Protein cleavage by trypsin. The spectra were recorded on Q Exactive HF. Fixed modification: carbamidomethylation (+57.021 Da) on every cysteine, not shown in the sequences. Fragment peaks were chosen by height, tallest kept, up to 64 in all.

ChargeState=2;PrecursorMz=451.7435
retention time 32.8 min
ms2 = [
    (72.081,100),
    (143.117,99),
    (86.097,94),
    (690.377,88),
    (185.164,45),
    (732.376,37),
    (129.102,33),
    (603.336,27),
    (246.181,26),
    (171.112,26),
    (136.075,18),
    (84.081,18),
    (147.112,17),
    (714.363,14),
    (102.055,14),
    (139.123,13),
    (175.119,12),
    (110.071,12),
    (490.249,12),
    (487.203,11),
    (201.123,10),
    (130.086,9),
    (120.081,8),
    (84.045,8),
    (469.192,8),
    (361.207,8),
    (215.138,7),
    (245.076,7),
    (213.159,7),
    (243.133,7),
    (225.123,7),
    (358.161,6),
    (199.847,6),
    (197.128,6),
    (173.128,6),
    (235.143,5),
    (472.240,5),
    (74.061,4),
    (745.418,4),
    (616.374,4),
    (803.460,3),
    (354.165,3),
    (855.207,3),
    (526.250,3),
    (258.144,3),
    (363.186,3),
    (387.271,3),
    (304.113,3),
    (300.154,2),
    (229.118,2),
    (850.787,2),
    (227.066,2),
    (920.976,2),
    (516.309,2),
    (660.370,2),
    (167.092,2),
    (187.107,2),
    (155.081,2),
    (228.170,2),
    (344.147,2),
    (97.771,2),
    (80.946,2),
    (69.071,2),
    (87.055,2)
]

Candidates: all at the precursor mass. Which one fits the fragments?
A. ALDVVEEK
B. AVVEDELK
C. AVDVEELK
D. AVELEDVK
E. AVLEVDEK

Option D. Matching the b and y ions to the spectrum gives 3 for A, 3 for B, 3 for C, 8 for D and 4 for E.

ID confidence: 99%
Peak labels: {"147.112": "y1", "246.181": "y2", "361.207": "y3", "490.249": "y4", "603.336": "y5", "732.376": "y6", "171.112": "b2", "300.154": "b3", "129.102": "y1-H2O", "130.086": "y1-NH3", "228.170": "y2-H2O", "472.240": "y4-H2O", "714.363": "y6-H2O", "143.117": "a2", "201.123": "int(VE-CO)", "215.138": "int(EL-CO)", "225.123": "int(EL-H2O)", "227.066": "int(ED-H2O)", "229.118": "int(VE)", "243.133": "int(EL)", "245.076": "int(ED)", "344.147": "int(EDV)", "358.161": "int(LED)", "487.203": "int(ELED)", "72.081": "V immonium", "84.045": "E-H2O immonium", "84.081": "K-NH3 immonium", "86.097": "L/I immonium", "102.055": "E immonium"}